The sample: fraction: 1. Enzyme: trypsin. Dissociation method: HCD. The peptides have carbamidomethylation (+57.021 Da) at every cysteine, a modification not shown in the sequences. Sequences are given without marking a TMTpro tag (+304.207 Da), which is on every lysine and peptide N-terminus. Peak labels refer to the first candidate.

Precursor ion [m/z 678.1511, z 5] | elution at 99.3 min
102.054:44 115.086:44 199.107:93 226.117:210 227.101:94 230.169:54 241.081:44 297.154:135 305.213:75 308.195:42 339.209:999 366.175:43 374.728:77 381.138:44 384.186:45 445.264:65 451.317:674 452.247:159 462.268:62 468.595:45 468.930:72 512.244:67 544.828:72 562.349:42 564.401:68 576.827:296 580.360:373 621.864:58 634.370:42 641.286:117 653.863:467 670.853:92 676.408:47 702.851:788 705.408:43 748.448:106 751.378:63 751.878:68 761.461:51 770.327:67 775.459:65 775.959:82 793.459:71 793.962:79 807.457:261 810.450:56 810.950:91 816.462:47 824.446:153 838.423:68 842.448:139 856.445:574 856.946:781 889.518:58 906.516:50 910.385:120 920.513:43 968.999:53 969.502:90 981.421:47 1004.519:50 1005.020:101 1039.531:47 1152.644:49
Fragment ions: 451.317 [y1 +K], 580.360 [y2 +E], 339.209 [y3^2 +P], 748.448 [y4 +A], 374.728 [y4^2], 906.516 [y6 +GT], 838.423 [y13^2], 452.247 [b1 +M(ox)], 889.518 [b5], 445.264 [b5^2], 702.851 [b10^2], 751.378 [b11^2 +P], 856.445 [b13^2 +PL], 968.999 [b15^2 +PQ], 1004.519 [b16^2 +A], 562.349 [y2-18], 1152.644 [b8-98], 576.827 [b8-98^2], 653.863 [b10-98^2], 807.457 [b13-98^2], 1039.531 [b17-17^2], 199.107 [int PE-28], 226.117 [int PQ], 227.101 [int PE], 297.154 [int PQA], 308.195 [int PPL], 384.186 [int PQAS], 462.268 [int PGPPL], 512.244 [int PQASQ], 641.286 [int PQASQE], 102.054 [immonium E], 305.213 [tag ion], 751.878 [b11^2 isotope], 856.946 [b13^2 isotope], 969.502 [b15^2 isotope], 1005.020 [b16^2 isotope]
Proposed sequence: M(ox)PALRPPS(ph)PGPPLPQASQEEGTAPEK
Estimated probability: 0.95
PTMs: oxidation on M1 and phosphorylation on S8; Elemental formula: C133[13C]14H239N34[15N]4O48PS; Intensity explained: 80%; Cleavages seen: 12 of 25; Precursor neutral mass: 3385.719 Da; Order not fixed by the main ion series: P2-R5, P6-G10, P12-L13, P14-Q15, S17-E20, G21-T22